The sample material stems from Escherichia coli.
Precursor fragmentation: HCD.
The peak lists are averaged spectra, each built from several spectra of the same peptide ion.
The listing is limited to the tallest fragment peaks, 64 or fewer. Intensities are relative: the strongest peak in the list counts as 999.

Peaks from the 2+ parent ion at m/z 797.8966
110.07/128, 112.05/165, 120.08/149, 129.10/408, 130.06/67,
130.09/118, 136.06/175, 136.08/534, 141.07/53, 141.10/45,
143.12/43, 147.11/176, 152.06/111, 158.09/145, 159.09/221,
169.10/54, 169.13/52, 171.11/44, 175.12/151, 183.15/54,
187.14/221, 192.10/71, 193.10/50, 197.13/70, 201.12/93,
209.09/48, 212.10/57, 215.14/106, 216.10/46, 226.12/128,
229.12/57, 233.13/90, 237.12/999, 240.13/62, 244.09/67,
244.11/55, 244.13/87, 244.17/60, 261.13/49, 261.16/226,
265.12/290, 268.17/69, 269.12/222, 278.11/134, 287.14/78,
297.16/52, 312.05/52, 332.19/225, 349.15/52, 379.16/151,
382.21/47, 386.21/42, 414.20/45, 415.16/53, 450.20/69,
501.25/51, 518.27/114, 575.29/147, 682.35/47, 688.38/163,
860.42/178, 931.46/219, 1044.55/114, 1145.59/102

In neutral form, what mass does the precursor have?
1593.779 Da [(m/z − 1.00728) × 2].

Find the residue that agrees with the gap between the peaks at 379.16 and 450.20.
The difference is 71.04, which corresponds to alanine (A), residue mass 71.04.

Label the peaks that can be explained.
y1 +K = 147.11, y2 +N = 261.16, y3 +A = 332.19, y4 +W = 518.27, y5 +G = 575.29, y6 +L = 688.38, y8 +GD = 860.42, y9 +A = 931.46, y10 +L = 1044.55, y11 +T = 1145.59, b2 +TY = 265.12, b3 +N = 379.16, b4 +A = 450.20, y1-H2O = 129.10, y1-NH3 = 130.09, y2-NH3 = 244.13, y4-NH3 = 501.25, a2 = 237.12, internal LG-CO = 143.12, internal LG = 171.11, internal TL-CO = 187.14, internal TL-H2O = 197.13, internal DL-CO = 201.12, internal TL = 215.14, internal DL = 229.12, internal AGD = 244.09, internal GW = 244.11, internal NAT-H2O = 269.12, internal YN = 278.11, internal NAT = 287.14, internal YNA = 349.15, imm Y = 136.08, imm W = 159.09

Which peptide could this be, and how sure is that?
TYNATLAGDLGWANK [confident]

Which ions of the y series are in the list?
y1, y2, y3, y4, y5, y6, y8, y9, y10 and y11.

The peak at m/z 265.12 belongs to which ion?
That's b2 at m/z 265.12, in other words the first 2 residues (TY), charge 1+.

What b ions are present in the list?
b2, b3 and b4.